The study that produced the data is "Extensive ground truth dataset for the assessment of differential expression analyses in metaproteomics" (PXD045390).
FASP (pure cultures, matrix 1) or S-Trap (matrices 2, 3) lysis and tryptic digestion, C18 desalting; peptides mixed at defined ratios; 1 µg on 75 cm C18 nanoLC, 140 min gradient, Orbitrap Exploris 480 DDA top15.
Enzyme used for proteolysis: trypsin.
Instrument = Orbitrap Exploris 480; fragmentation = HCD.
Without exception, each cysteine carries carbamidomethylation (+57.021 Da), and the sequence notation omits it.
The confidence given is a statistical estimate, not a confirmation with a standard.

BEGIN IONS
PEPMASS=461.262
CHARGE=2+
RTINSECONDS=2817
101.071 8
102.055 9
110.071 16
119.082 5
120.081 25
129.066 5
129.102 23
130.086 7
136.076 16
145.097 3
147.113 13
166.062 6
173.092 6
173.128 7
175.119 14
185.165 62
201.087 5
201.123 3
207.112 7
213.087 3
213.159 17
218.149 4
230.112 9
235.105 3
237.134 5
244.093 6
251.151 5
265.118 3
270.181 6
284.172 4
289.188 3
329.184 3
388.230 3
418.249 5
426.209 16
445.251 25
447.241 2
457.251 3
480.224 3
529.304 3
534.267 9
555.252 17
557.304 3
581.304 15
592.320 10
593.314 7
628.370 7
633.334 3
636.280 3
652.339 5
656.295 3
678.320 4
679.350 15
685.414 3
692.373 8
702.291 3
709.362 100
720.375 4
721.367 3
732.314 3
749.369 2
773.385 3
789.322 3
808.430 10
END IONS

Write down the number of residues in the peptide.
It has 9 residues.

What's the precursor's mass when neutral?
In daltons, 920.509, from (m/z − 1.00728) × 2.

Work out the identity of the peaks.
175.119,y1
581.304,y5
652.339,y6
709.362,y7
808.430,y8
213.159,b2
270.181,b3
557.304,b6-H2O
185.165,a2
101.071,int GA-CO
129.066,int GA
145.097,int AT-CO
173.092,int AT
136.076,imm. Y

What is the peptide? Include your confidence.
LVGAYAATR (99%)
Likely interfering peptide: RGPDEM[+15.9949]SFGNVR, charge 3, m/z 460.88; its peaks: y3 388.230, b4 426.209, y4 445.251, b5 555.252, y5 592.320, y6 679.350, b6 702.291, b7 789.322